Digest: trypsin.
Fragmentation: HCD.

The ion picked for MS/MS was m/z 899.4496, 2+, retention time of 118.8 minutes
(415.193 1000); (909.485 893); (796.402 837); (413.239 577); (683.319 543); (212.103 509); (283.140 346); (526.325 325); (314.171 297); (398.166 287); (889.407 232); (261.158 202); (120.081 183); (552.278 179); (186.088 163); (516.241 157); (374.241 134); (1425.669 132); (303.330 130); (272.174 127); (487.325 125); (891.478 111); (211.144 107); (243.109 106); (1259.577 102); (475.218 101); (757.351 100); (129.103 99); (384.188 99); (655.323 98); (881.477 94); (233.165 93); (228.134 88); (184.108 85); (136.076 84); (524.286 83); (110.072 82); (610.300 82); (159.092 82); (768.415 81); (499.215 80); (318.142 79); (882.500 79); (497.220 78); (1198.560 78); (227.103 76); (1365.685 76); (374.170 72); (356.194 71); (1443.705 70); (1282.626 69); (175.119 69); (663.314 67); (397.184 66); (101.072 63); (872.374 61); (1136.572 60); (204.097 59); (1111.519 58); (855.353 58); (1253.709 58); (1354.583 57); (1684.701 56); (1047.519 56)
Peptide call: SVIDHMIIPEFTPNAN
Reliability: 0.98
Modified residues: none
Theoretical neutral mass: 1796.8767 Da
Explained intensity: 63%
Neutral mass: 1796.885 Da
Order not fixed by the main ion series: S1-H5, P9-E10, A15-N16
Peak identities: 415.193 (y4); 909.485 (b8); 796.402 (b7); 683.319 (b6); 212.103 (internal-PN); 283.140 (internal-PNA); 398.166 (y4-17); 889.407 (y8); 120.081 (immonium F); 552.278 (b5); 186.088 (y2-18); 516.241 (y5); 891.478 (b8-18); 211.144 (internal-IP); 475.218 (internal-PEFT); 384.188 (internal-TPNA); 655.323 (a6); 184.108 (internal-PN-28); 524.286 (a5); 110.072 (immonium H); 499.215 (y5-17); 318.142 (y3); 497.220 (internal-IDHM); 227.103 (internal-PE); 1365.685 (b12-18); 374.170 (internal-PEF); 663.314 (y6); 397.184 (y4-18); 872.374 (y8-17); 204.097 (y2)